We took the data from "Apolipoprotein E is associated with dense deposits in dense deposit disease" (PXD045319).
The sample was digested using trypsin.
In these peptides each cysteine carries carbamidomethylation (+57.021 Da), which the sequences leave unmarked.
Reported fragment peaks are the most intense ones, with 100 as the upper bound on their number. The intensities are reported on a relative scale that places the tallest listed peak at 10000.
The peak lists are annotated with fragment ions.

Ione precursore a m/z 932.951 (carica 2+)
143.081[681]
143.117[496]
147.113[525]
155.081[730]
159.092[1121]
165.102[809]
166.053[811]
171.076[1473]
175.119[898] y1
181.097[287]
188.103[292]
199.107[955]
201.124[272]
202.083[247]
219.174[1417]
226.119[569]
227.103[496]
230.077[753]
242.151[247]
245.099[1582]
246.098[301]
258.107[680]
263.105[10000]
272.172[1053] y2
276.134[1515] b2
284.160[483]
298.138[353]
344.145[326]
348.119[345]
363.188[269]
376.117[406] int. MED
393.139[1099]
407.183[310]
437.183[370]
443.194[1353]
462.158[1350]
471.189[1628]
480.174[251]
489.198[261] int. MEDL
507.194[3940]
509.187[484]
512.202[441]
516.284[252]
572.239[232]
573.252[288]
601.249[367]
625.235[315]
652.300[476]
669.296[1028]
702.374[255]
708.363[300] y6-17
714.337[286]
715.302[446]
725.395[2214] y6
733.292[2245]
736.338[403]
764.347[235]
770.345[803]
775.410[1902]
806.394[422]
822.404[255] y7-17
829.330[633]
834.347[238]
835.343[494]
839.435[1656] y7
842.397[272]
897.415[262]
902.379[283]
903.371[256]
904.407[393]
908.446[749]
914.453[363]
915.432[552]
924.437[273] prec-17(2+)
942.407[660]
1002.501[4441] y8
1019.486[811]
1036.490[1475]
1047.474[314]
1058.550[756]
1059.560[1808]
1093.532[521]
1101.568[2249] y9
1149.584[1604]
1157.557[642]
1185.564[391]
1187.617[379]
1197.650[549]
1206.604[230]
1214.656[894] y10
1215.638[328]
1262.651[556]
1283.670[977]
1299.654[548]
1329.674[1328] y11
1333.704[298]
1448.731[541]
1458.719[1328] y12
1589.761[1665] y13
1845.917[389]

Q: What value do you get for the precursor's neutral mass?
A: 1863.887 Da, the result of (m/z minus 1.00728) times 2.

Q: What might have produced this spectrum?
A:
* FQMEDLVYNPEQVPR	99%

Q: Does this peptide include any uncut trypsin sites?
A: The peptide contains none.

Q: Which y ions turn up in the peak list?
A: y1, y2, y6, y7, y8, y9, y10, y11, y12 and y13.

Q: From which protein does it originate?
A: Alpha-2-macroglobulin-like protein 1 (A2ML1, A8K2U0), residues 419 to 433.